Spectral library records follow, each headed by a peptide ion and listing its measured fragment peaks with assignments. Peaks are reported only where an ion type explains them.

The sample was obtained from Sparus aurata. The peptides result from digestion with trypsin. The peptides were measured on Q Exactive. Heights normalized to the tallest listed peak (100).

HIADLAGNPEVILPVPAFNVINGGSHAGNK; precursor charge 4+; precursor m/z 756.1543
211.144|9 (internal LP)
223.155|10 (a2+)
227.102|53 (internal PE)
251.150|11 (b2+)
316.165|11 (internal PAF)
326.170|21 (internal PEV)
389.213|8 (y4+)
396.703|9 (b8++)
430.208|15 (internal PAFN)
437.213|9 (b4+)
445.229|11 (b9++)
501.237|20 (b10-NH3++)
509.750|20 (b10++)
529.276|23 (internal PAFNV)
550.298|13 (b5+)
550.771|8 (b11-NH3++)
559.284|12 (b11++)
621.334|19 (b6+)
678.356|18 (b7+)
727.346|20 (y8+)
733.362|16 (y15-NH3++)
741.874|95 (y15++)
764.403|8 (a8+)
792.398|100 (b8+)
839.935|31 (y17++)
840.434|35 (y17++ M+1)
841.385|30 (y9+)
896.476|13 (y18++)
954.472|34 (y10+)
1018.493|44 (b10+)
1053.542|10 (y11+)
1117.561|35 (b11+)
1167.583|16 (y12+)
1230.646|13 (b12+)
1314.652|9 (y13+)
1482.742|34 (y15+)
1483.741|34 (y15+ M+1)
Probability correct: 99%

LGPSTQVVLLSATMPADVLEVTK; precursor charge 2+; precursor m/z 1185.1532
248.160|13 (y2+)
284.124|17 (internal PAD)
347.229|13 (y3+)
383.192|15 (internal PADV)
414.198|16 (internal PSTQ)
476.271|16 (y4+)
513.267|19 (internal PSTQV)
584.301|9 (b6+)
589.355|23 (y5+)
612.336|11 (internal PSTQVV)
625.318|22 (internal PADVLE)
655.377|11 (a7+)
665.360|16 (b7-H2O+)
683.371|28 (b7+)
688.423|27 (y6+)
764.429|13 (b8-H2O+)
782.439|34 (b8+)
877.515|11 (b9-H2O+)
895.522|43 (b9+)
971.538|95 (y9+)
1008.608|22 (b10+)
1102.579|30 (y10+)
1203.626|42 (y11+)
1274.664|49 (y12+)
1343.681|12 (y13-H2O+)
1361.695|100 (y13+)
1474.780|55 (y14+)
1587.861|53 (y15+)
1686.930|46 (y16+)
1786.004|15 (y17+)
Probability correct: 99%